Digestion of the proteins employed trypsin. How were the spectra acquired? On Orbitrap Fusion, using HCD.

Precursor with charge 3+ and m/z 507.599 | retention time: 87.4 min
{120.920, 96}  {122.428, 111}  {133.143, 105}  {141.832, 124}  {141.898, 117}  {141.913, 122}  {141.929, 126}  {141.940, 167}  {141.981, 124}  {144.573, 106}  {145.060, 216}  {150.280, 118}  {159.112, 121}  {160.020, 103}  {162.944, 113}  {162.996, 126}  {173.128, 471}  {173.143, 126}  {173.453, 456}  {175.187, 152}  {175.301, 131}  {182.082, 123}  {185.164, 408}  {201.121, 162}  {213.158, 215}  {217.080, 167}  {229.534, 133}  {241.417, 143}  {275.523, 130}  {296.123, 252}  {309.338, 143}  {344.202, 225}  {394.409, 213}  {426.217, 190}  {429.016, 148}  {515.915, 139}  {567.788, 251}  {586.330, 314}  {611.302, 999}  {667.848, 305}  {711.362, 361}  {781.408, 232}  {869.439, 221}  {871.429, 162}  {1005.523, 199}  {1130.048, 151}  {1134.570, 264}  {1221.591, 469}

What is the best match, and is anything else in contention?
VSISEGDDK[Label:2H(4)]IEYR[Label:13C(6)] (prob. 0.99)

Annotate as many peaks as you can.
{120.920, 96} [?]  {122.428, 111} [?]  {133.143, 105} [?]  {141.832, 124} [?]  {141.898, 117} [?]  {141.913, 122} [?]  {141.929, 126} [?]  {141.940, 167} [?]  {141.981, 124} [?]  {144.573, 106} [?]  {145.060, 216} [?]  {150.280, 118} [?]  {159.112, 121} [a2]  {160.020, 103} [?]  {162.944, 113} [?]  {162.996, 126} [?]  {173.128, 471} [?]  {173.143, 126} [?]  {173.453, 456} [?]  {175.187, 152} [?]  {175.301, 131} [?]  {182.082, 123} [?]  {185.164, 408} [?]  {201.121, 162} [?]  {213.158, 215} [?]  {217.080, 167} [?]  {229.534, 133} [?]  {241.417, 143} [?]  {275.523, 130} [?]  {296.123, 252} [?]  {309.338, 143} [?]  {344.202, 225} [y2]  {394.409, 213} [?]  {426.217, 190} [?]  {429.016, 148} [?]  {515.915, 139} [?]  {567.788, 251} [y9^2]  {586.330, 314} [y4]  {611.302, 999} [y10^2]  {667.848, 305} [y11^2]  {711.362, 361} [y12^2]  {781.408, 232} [?]  {869.439, 221} [?]  {871.429, 162} [?]  {1005.523, 199} [y8]  {1130.048, 151} [?]  {1134.570, 264} [y9]  {1221.591, 469} [y10]

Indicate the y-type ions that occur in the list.
y2, y4, y8, y9, y10, y11 and y12.

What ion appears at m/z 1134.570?
The ion at m/z 1134.570 is y9, corresponding to the last 9 residues (EGDDKIEYR), charge 1+.